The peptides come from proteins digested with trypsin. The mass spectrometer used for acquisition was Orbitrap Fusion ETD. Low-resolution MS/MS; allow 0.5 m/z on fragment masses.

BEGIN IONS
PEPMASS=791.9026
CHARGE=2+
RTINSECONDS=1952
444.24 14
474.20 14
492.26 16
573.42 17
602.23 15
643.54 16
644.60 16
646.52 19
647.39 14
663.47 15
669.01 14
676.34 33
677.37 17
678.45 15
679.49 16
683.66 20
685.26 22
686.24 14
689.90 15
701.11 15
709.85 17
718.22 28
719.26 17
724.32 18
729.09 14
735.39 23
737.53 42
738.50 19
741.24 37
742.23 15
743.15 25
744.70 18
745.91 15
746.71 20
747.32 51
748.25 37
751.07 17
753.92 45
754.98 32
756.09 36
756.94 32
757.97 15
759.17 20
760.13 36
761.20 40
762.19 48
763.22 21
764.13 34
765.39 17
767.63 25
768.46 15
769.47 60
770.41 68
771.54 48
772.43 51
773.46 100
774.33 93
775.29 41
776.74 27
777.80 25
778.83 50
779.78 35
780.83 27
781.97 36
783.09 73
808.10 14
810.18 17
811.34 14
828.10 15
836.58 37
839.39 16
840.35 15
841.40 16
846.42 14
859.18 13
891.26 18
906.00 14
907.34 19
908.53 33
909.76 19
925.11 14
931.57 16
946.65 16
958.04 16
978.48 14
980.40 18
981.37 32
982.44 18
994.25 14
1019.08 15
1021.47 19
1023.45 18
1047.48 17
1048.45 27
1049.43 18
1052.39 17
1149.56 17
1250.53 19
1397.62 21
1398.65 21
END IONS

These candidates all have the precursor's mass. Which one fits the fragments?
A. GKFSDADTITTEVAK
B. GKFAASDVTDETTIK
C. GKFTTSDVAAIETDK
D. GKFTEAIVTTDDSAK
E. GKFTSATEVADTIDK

Selected: C, GKFTTSDVAAIETDK.

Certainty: high
Ions assigned: 492.26 y4, 676.34 y6, 747.32 y7, 846.42 y8, 1048.45 y10, 1149.56 y11, 1250.53 y12, 1397.62 y13, 737.53 b7, 836.58 b8, 978.48 b10, 783.09 parent-H2O(2+), 677.37 y6 13C, 738.50 b7 13C, 1049.43 y10 13C, 1398.65 y13 13C